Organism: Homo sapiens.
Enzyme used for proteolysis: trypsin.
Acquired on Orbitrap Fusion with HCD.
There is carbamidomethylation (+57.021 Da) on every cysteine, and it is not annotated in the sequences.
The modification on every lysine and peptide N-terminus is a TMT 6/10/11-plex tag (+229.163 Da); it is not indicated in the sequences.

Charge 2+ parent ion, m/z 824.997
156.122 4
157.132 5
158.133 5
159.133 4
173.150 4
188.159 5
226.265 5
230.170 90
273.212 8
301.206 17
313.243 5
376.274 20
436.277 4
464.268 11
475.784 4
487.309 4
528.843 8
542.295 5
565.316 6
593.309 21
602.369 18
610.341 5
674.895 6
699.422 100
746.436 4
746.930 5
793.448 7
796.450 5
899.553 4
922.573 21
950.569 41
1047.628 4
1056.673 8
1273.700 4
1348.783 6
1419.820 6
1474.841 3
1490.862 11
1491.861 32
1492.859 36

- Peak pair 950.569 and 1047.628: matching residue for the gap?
  For a gap of 97.059, the match is proline (P), with residue mass 97.053.

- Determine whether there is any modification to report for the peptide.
  No, nothing to report.

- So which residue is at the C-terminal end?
  Lysine (K).

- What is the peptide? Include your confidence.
  AYEKPPEK
Est. probability: 99%

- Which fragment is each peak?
  376.274 is y1 +K | 602.369 is y3 +PE | 699.422 is y4 +P | 1056.673 is y5 +K | 528.843 is y5 2+ | 1348.783 is y7 +YE | 674.895 is y7 2+ | 301.206 is b1 +A | 464.268 is b2 +Y | 593.309 is b3 +E | 950.569 is b4 +K | 475.784 is b4 2+ | 1047.628 is b5 +P | 487.309 is y2-H2O | 273.212 is a1 | 436.277 is a2 | 565.316 is a3 | 922.573 is a4 | 230.170 is tag ion

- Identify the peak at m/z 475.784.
  The signal at m/z 475.784 corresponds to b4 2+, namely the first 4 residues (AYEK), charge 2+.

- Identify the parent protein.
  Interleukin enhancer-binding factor 2 (ILF2, Q12905), residues 357 to 364.

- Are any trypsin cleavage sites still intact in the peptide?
  None present.